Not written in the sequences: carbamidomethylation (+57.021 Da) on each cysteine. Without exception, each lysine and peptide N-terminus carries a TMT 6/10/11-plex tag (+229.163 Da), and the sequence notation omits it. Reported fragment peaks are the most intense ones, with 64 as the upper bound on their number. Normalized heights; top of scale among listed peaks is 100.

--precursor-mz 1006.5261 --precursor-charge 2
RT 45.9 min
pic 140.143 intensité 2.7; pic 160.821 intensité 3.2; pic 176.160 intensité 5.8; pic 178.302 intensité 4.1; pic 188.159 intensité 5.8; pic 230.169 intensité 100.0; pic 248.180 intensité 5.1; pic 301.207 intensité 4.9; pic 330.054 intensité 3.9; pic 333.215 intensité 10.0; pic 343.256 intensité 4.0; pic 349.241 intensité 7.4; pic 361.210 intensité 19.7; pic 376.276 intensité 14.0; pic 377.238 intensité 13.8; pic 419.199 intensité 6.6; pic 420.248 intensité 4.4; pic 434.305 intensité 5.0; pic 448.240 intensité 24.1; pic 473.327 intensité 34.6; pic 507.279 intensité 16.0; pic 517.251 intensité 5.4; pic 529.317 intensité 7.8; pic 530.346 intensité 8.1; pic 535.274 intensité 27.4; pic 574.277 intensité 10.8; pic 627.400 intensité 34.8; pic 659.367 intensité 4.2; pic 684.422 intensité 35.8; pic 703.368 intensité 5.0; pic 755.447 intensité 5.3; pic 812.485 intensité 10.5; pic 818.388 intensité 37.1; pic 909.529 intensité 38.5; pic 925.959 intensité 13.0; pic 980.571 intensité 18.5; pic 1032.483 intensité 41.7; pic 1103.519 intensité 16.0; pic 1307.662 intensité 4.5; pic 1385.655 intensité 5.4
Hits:
1. MSSPADVDAPGAGPGPK (0.99)
Formula: C81[13C]8H144N20[15N]2O28S; Share of listed intensity explained: 80%
Fragment matches:
pic 140.143 intensité 2.7 (none); pic 160.821 intensité 3.2 (none); pic 176.160 intensité 5.8 (none); pic 178.302 intensité 4.1 (none); pic 188.159 intensité 5.8 (none); pic 230.169 intensité 100.0 (cleaved tag); pic 248.180 intensité 5.1 (none); pic 301.207 intensité 4.9 (none); pic 330.054 intensité 3.9 (none); pic 333.215 intensité 10.0 (a1); pic 343.256 intensité 4.0 (none); pic 349.241 intensité 7.4 (none); pic 361.210 intensité 19.7 (b1); pic 376.276 intensité 14.0 (y1); pic 377.238 intensité 13.8 (none); pic 419.199 intensité 6.6 (none); pic 420.248 intensité 4.4 (a2); pic 434.305 intensité 5.0 (none); pic 448.240 intensité 24.1 (b2); pic 473.327 intensité 34.6 (y2); pic 507.279 intensité 16.0 (a3); pic 517.251 intensité 5.4 (none); pic 529.317 intensité 7.8 (none); pic 530.346 intensité 8.1 (y3); pic 535.274 intensité 27.4 (b3); pic 574.277 intensité 10.8 (none); pic 627.400 intensité 34.8 (y4); pic 659.367 intensité 4.2 (none); pic 684.422 intensité 35.8 (y5); pic 703.368 intensité 5.0 (b5); pic 755.447 intensité 5.3 (none); pic 812.485 intensité 10.5 (y7); pic 818.388 intensité 37.1 (b6); pic 909.529 intensité 38.5 (y8); pic 925.959 intensité 13.0 (none); pic 980.571 intensité 18.5 (y9); pic 1032.483 intensité 41.7 (b8); pic 1103.519 intensité 16.0 (b9); pic 1307.662 intensité 4.5 (none); pic 1385.655 intensité 5.4 (b13)

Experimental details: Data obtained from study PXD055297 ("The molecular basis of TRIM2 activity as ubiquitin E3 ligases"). The study's record names Homo sapiens and Mus musculus. Sample details: method: TMT isobaric labelling, high pH reversed-phase fractionation, nanoLC-MS/MS DDA; fraction: fraction 10. Proteolysis was carried out with trypsin. Fragment ions were generated by HCD.